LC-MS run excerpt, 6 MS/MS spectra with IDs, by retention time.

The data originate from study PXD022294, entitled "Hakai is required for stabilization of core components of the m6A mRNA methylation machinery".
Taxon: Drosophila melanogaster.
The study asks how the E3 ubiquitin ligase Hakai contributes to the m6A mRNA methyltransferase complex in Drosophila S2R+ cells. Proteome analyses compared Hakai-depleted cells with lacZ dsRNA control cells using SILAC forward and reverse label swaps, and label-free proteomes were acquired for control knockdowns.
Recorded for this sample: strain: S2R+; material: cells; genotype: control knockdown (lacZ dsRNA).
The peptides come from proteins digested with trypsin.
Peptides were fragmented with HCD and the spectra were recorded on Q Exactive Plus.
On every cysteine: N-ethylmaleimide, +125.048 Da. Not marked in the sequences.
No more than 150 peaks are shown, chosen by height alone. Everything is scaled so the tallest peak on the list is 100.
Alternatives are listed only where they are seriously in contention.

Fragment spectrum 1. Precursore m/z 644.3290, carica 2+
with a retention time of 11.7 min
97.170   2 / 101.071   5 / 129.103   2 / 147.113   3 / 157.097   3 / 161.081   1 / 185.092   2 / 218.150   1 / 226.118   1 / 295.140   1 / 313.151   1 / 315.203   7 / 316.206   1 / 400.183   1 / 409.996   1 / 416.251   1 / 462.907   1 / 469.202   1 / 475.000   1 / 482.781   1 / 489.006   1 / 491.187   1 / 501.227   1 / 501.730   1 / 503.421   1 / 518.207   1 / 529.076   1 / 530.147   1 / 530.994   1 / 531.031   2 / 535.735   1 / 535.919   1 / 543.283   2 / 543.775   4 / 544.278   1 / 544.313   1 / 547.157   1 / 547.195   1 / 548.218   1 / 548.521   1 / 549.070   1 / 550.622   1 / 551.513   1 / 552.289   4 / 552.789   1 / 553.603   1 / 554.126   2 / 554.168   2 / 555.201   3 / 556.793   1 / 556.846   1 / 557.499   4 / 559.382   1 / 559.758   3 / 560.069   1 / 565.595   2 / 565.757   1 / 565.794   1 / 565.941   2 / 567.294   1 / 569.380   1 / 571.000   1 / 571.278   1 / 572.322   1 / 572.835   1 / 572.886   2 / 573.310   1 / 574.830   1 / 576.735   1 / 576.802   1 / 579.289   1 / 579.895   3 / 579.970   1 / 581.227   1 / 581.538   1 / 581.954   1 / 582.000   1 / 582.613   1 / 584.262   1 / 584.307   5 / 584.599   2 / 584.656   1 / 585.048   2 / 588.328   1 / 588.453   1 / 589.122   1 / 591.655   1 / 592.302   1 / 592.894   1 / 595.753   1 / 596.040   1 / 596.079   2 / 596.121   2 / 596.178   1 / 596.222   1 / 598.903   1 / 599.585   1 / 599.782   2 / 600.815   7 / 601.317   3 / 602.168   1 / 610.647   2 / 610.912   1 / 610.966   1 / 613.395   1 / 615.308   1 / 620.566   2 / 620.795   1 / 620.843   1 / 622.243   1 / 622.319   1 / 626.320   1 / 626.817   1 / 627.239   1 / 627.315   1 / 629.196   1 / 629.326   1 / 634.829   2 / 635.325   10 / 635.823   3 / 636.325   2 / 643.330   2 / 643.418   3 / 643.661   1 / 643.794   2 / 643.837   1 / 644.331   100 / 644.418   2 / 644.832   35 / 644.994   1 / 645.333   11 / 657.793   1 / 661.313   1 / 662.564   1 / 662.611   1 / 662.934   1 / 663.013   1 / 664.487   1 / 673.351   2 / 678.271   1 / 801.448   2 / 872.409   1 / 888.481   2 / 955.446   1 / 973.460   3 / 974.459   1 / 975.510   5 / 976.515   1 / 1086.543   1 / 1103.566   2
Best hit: SPQSSKEQTPAK [confident, 99%]
Modified residues: none; Protein match: Bifunctional glutamate/proline--tRNA ligase (GluProRS, P28668); Protein positions: 172-183
Assigned peaks: 147.113 y1, 218.150 y2, 315.203 y3, 416.251 y4, 544.313 y5, 673.351 y6, 801.448 y7, 888.481 y8, 975.510 y9, 1103.566 y10, 552.289 y10(2+), 600.815 y11(2+), 185.092 b2, 313.151 b3, 400.183 b4, 615.308 b6, 872.409 b8, 973.460 b9, 571.278 b11(2+), 129.103 y1-H2O, 1086.543 y10-NH3, 543.283 y10-H2O(2+), 543.775 y10-NH3(2+), 592.302 y11-NH3(2+), 295.140 b3-H2O, 469.202 b5-H2O, 955.446 b9-H2O, 157.097 a2, 635.325 precursor-H2O(2+), 644.331 precursor(2+), 101.071 Q immonium, 316.206 y3 M+1, 544.278 y10-NH3(2+) M+1, 552.789 y10(2+) M+1, 601.317 y11(2+) M+1, 635.823 precursor-H2O(2+) M+1, 636.325 precursor-H2O(2+) M+2, 644.832 precursor(2+) M+1, 645.333 precursor(2+) M+2, 974.459 b9 M+1, 976.515 y9 M+1

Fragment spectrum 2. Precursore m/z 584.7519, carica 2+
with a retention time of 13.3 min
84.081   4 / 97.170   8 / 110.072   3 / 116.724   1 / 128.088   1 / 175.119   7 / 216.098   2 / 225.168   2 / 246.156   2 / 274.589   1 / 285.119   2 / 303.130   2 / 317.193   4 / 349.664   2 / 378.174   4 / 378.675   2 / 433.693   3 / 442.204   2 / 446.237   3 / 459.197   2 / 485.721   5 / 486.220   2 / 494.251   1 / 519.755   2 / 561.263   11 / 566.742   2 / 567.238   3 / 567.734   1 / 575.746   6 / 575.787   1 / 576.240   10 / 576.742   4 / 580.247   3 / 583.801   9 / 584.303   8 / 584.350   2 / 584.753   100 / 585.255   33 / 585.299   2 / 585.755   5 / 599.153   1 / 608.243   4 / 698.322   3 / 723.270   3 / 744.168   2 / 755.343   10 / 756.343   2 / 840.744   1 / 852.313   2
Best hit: (-17.03)-QSSQGHDEAAR [confident, 99%]
Modified residues: cyclisation to pyroglutamate on the N-terminus; Protein match: Protein lava lamp (lva, Q8MSS1); Protein positions: 2228-2238
Assigned peaks: 175.119 y1, 246.156 y2, 317.193 y3, 446.237 y4, 561.263 y5, 698.322 y6, 349.664 y6(2+), 755.343 y7, 378.174 y7(2+), 442.204 y8(2+), 485.721 y9(2+), 608.243 b6, 723.270 b7, 852.313 b8, 433.693 y8-NH3(2+), 580.247 a6, 575.746 precursor-H2O(2+), 576.240 precursor-NH3(2+), 584.753 precursor(2+), 216.098 int(SQ), 285.119 int(SSQ-H2O), 303.130 int(SSQ), 110.072 H immonium, 378.675 y7(2+) M+1, 486.220 y9(2+) M+1, 576.742 precursor-NH3(2+) M+1, 585.255 precursor(2+) M+1, 585.755 precursor(2+) M+2, 756.343 y7 M+1

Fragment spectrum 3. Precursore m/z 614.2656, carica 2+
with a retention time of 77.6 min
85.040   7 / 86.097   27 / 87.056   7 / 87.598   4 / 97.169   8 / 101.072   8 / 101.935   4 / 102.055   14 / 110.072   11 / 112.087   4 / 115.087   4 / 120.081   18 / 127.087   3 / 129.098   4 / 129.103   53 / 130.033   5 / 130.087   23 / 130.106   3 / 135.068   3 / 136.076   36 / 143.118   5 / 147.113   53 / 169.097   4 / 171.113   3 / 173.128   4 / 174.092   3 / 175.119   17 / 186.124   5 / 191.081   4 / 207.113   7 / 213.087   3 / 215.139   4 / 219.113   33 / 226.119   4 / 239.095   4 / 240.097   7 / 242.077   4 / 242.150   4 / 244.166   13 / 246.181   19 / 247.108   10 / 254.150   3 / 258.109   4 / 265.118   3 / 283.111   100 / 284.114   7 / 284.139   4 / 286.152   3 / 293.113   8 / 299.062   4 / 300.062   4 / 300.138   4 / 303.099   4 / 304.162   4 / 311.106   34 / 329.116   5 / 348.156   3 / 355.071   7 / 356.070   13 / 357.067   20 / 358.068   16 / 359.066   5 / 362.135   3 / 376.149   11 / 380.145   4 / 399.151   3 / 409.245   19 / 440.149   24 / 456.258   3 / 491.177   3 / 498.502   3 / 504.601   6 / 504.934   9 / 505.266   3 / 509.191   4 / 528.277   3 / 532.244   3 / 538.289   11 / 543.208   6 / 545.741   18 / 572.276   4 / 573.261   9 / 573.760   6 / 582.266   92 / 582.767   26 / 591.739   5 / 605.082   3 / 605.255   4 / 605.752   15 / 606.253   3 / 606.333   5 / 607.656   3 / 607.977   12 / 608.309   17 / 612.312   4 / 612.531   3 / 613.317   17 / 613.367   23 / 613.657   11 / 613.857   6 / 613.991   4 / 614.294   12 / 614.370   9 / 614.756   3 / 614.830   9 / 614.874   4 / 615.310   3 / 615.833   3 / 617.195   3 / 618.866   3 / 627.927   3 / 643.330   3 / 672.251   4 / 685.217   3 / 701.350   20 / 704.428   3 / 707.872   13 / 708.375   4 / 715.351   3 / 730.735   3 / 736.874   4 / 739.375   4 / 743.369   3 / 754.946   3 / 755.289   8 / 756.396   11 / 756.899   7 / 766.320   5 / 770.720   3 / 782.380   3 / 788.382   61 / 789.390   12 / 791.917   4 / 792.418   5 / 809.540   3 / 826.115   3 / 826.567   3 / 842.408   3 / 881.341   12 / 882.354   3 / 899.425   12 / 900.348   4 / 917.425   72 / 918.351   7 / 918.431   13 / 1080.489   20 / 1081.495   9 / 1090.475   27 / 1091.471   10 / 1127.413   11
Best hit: M(+15.99)YESYEYVK [confident, 99%]
Modified residues: oxidation on M1; Protein match: Dynein heavy chain, cytoplasmic (Dhc64C, P37276); Protein positions: 1369-1377
Assigned peaks: 147.113 y1, 246.181 y2, 409.245 y3, 538.289 y4, 701.350 y5, 788.382 y6, 917.425 y7, 1080.489 y8, 311.106 b2, 440.149 b3, 129.103 y1-H2O, 130.087 y1-NH3, 247.108 b2-CH4SO, 376.149 b3-CH4SO, 755.289 b6-CH4SO, 918.351 b7-CH4SO, 283.111 a2, 582.266 precursor-CH4SO(2+), 605.255 precursor-H2O(2+), 605.752 precursor-NH3(2+), 265.118 int(YE-CO), 293.113 int(YE), 362.135 int(YES-H2O), 380.145 int(YES), 509.191 int(ESYE), 543.208 int(YESY), 102.055 E immonium, 136.076 Y immonium, 130.106 y1-H2O M+1, 284.114 a2 M+1, 582.767 precursor-CH4SO(2+) M+1, 606.253 precursor-NH3(2+) M+1, 789.390 y6 M+1, 918.431 y7 M+1, 1081.495 y8 M+1

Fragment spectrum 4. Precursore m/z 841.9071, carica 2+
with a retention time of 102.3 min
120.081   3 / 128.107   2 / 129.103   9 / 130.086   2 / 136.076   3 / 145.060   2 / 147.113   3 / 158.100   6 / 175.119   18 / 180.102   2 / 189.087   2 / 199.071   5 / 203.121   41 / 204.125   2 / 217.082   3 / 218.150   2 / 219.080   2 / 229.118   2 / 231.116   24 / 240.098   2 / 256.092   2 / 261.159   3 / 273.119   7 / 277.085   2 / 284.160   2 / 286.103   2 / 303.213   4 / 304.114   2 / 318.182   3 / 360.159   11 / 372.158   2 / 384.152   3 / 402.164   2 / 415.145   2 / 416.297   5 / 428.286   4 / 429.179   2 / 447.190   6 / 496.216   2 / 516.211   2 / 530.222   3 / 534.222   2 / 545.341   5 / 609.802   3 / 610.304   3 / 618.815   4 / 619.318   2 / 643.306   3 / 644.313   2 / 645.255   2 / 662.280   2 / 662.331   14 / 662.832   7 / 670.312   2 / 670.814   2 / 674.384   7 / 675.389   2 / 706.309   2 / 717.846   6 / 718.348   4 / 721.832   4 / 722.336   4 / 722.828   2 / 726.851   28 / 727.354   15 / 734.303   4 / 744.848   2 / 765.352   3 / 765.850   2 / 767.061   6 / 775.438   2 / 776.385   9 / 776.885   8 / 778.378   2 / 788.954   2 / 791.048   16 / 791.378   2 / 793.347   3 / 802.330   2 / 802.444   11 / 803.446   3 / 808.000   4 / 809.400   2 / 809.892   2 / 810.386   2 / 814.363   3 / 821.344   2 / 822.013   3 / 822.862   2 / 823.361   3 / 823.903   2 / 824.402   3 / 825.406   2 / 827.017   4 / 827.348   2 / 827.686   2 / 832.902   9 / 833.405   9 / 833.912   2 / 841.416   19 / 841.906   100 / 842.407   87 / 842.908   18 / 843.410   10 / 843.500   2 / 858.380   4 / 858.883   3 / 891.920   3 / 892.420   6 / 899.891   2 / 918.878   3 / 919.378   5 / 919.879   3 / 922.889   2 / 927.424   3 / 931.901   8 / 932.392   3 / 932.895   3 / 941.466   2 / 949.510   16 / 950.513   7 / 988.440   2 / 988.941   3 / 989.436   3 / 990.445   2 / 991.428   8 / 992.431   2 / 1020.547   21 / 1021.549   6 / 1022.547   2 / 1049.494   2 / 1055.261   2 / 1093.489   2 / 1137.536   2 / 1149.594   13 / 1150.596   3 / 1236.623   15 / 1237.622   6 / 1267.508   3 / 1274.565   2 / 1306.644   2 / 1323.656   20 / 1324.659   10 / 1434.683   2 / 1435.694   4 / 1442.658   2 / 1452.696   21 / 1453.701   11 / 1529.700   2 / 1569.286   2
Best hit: MVESSEAFQEELKR [confident, 99%]
Modified residues: none; Protein match: Brahma-associated protein 111kD (Bap111, Q9BIW6); Protein positions: 284-297
Assigned peaks: 175.119 y1, 303.213 y2, 416.297 y3, 545.341 y4, 674.384 y5, 802.444 y6, 949.510 y7, 1020.547 y8, 1149.594 y9, 1236.623 y10, 618.815 y10(2+), 1323.656 y11, 662.331 y11(2+), 1452.696 y12, 726.851 y12(2+), 776.385 y13(2+), 231.116 b2, 360.159 b3, 447.190 b4, 534.222 b5, 734.303 b7, 1267.508 b11, 610.304 y10-NH3(2+), 1434.683 y12-H2O, 717.846 y12-H2O(2+), 429.179 b4-H2O, 516.211 b5-H2O, 645.255 b6-H2O, 991.428 b9-H2O, 203.121 a2, 706.309 a7, 832.902 precursor-H2O(2+), 841.906 precursor(2+), 189.087 int(ES-CO), 199.071 int(ES-H2O), 217.082 int(ES), 229.118 int(VE), 286.103 int(ESS-H2O), 304.114 int(ESS), 120.081 F immonium, 204.125 a2 M+1, 619.318 y10(2+) M+1, 662.832 y11(2+) M+1, 675.389 y5 M+1, 718.348 y12-H2O(2+) M+1, 727.354 y12(2+) M+1, 776.885 y13(2+) M+1, 803.446 y6 M+1, 833.405 precursor-H2O(2+) M+1, 833.912 precursor-H2O(2+) M+2, 842.407 precursor(2+) M+1, 842.908 precursor(2+) M+2, 843.410 precursor(2+) M+3, 950.513 y7 M+1, 992.431 b9-H2O M+1, 1021.549 y8 M+1, 1022.547 y8 M+2, 1150.596 y9 M+1, 1237.622 y10 M+1, 1324.659 y11 M+1, 1435.694 y12-H2O M+1, 1453.701 y12 M+1

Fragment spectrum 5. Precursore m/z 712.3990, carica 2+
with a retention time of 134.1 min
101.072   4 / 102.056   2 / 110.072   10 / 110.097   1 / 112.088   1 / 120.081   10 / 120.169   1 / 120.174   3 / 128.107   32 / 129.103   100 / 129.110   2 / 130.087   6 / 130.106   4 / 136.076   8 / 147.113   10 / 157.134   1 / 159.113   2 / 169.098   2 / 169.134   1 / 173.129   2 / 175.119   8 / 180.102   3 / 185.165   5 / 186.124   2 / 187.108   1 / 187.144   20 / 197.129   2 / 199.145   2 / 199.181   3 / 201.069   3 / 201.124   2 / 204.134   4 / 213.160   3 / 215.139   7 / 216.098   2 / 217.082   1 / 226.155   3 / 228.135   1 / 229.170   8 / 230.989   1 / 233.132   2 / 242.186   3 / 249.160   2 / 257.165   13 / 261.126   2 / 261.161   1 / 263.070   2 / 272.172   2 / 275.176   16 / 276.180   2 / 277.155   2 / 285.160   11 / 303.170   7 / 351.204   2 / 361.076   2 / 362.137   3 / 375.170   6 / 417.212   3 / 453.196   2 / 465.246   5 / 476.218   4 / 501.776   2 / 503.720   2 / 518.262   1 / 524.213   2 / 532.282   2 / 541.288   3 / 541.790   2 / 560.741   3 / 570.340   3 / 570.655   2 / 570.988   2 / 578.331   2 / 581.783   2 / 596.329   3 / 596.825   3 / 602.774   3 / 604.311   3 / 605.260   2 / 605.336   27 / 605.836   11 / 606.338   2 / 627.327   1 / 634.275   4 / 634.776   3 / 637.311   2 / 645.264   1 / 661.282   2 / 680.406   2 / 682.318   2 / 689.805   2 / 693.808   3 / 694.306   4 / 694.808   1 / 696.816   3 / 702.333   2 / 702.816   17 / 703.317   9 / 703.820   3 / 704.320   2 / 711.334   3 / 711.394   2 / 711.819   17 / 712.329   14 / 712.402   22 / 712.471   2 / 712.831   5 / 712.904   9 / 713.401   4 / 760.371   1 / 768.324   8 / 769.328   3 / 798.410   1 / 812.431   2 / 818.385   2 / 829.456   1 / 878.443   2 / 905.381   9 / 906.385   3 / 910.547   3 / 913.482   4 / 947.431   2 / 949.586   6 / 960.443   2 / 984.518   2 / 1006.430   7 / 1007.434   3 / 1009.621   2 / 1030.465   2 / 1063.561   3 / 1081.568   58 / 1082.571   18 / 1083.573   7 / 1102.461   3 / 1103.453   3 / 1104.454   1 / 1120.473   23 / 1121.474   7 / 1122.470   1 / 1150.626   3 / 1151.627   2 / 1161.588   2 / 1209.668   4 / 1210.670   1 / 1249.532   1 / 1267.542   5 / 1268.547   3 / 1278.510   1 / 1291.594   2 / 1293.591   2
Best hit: TIKPATSFLGGFGK [confident, 99%]
Modified residues: none; Protein match: Nuclear pore complex protein Nup133 (Nup133, Q9VCW3); Protein positions: 255-268
Assigned peaks: 147.113 y1, 204.134 y2, 351.204 y3, 465.246 y5, 578.331 y6, 812.431 y8, 913.482 y9, 984.518 y10, 1081.568 y11, 541.288 y11(2+), 1209.668 y12, 605.336 y12(2+), 215.139 b2, 129.103 y1-H2O, 130.087 y1-NH3, 186.124 y2-H2O, 187.108 y2-NH3, 1063.561 y11-H2O, 532.282 y11-H2O(2+), 596.329 y12-H2O(2+), 596.825 y12-NH3(2+), 197.129 b2-H2O, 187.144 a2, 712.402 precursor(2+), 228.135 int(LGG), 120.081 F immonium, 130.106 y1-H2O M+1, 541.790 y11(2+) M+1, 605.836 y12(2+) M+1, 606.338 y12(2+) M+2, 712.904 precursor(2+) M+1, 713.401 precursor(2+) M+2, 1082.571 y11 M+1, 1083.573 y11 M+2, 1210.670 y12 M+1

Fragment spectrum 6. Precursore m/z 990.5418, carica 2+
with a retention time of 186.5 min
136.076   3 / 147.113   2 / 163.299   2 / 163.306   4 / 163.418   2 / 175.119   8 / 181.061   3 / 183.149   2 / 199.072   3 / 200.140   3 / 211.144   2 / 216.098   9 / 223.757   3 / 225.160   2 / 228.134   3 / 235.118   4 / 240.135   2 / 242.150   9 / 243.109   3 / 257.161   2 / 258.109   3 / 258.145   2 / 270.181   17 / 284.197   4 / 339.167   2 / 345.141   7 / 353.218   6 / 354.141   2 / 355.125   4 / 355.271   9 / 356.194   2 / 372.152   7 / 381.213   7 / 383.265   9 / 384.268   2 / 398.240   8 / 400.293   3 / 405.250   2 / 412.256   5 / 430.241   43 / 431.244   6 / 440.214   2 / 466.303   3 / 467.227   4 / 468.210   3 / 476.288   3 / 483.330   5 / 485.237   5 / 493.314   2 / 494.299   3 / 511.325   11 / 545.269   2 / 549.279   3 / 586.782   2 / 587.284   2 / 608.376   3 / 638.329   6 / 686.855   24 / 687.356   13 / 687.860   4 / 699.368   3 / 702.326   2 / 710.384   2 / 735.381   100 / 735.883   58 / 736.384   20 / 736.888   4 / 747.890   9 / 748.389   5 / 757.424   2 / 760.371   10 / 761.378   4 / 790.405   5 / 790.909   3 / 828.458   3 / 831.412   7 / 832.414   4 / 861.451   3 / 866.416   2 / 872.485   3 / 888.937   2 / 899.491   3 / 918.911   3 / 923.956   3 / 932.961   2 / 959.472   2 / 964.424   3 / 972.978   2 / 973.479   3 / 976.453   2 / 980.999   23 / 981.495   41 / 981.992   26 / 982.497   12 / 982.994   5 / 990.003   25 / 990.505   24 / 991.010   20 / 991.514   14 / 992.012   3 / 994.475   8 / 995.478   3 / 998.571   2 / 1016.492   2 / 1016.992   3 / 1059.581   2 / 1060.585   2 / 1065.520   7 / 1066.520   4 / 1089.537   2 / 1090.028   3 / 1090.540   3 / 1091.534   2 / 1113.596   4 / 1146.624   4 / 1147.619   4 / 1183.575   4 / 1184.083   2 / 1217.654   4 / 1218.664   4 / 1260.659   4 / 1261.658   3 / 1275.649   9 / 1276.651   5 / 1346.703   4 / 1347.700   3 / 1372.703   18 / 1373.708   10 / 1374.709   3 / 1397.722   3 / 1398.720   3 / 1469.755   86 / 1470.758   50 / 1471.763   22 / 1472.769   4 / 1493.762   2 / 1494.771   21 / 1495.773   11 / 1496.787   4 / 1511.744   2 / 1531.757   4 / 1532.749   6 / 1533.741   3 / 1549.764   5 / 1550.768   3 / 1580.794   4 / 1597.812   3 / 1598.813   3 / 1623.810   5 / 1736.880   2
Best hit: VGLLQPPPLAYAPNPGGYR [confident, 99%]
Modified residues: none
Assigned peaks: 175.119 y1, 549.279 y5, 760.371 y7, 831.412 y8, 994.475 y9, 1065.520 y10, 1275.649 y12, 638.329 y12(2+), 1372.703 y13, 686.855 y13(2+), 1469.755 y14, 735.381 y14(2+), 1597.812 y15, 270.181 b3, 383.265 b4, 511.325 b5, 608.376 b6, 1580.794 y15-NH3, 493.314 b5-H2O, 494.299 b5-NH3, 355.271 a4, 483.330 a5, 183.149 int(PL-CO), 211.144 int(PL), 242.150 int(LQ), 284.197 int(GLL), 405.250 int(PPPL), 412.256 int(GLLQ), 476.288 int(PPPLA), 136.076 Y immonium, 384.268 b4 M+1, 687.356 y13(2+) M+1, 687.860 y13(2+) M+2, 735.883 y14(2+) M+1, 736.384 y14(2+) M+2, 736.888 y14(2+) M+3, 761.378 y7 M+1, 832.414 y8 M+1, 995.478 y9 M+1, 1066.520 y10 M+1, 1276.651 y12 M+1, 1373.708 y13 M+1, 1374.709 y13 M+2, 1470.758 y14 M+1, 1471.763 y14 M+2, 1472.769 y14 M+3, 1598.813 y15 M+1